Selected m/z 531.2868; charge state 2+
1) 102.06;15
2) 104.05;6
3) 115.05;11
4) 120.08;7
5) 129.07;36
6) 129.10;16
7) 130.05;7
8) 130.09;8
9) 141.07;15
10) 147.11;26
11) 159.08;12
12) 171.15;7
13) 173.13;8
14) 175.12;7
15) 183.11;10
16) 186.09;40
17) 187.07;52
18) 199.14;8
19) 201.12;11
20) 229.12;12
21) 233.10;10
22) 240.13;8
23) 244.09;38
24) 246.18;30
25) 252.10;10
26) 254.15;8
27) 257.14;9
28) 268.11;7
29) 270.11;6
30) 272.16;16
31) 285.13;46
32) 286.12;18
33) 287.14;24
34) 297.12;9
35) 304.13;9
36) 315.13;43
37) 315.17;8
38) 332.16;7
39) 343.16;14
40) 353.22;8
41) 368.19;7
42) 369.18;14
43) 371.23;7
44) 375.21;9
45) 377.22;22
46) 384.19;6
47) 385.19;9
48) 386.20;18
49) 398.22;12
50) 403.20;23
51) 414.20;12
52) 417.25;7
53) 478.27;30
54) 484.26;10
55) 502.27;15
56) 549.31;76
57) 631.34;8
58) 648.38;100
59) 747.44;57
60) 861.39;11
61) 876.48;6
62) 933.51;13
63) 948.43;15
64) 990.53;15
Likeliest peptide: AGGEVVATMVK (prob. 0.99)
Calculated monoisotopic mass: 1060.5587 Da
Mass error: +0.3 ppm
Intensity explained: 76%
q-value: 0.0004
Source protein: Bifunctional aspartate aminotransferase and glutamate/aspartate-prephenate aminotransferase (BVRB_5g126250, A0A0J8E360)
Species: Beta vulgaris
Stretches of unproven order: none
Fragment annotation:
- 147.11: y(1) +K
- 246.18: y(2) +V
- 377.22: y(3) +M
- 478.27: y(4) +T
- 549.31: y(5) +A
- 648.38: y(6) +V
- 747.44: y(7) +V
- 876.48: y(8) +E
- 933.51: y(9) +G
- 990.53: y(10) +G
- 129.07: b(2) +AG
- 186.09: b(3) +G
- 315.13: b(4) +E
- 414.20: b(5) +V
- 129.10: y(1)-18
- 130.09: y(1)-17
- 297.12: b(4)-18
- 287.14: a(4)
- 386.20: a(5)
- 115.05: int. GG
- 159.08: int. GE-28
- 171.15: int. VV-28
- 187.07: int. GE
- 199.14: int. VV
- 201.12: int. EV-28
- 229.12: int. EV
- 233.10: int. TM
- 244.09: int. GGE
- 254.15: int. VAT-18
- 272.16: int. VAT
- 286.12: int. ATM-18
- 304.13: int. ATM
- 332.16: int. TMV
- 343.16: int. GGEV
- 371.23: int. VVAT
- 403.20: int. VATM
- 102.06: Imm-E
- 104.05: Imm-M

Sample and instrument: Protein cleavage by trypsin. The measurements used Orbitrap Fusion as the mass spectrometer and HCD for fragmentation.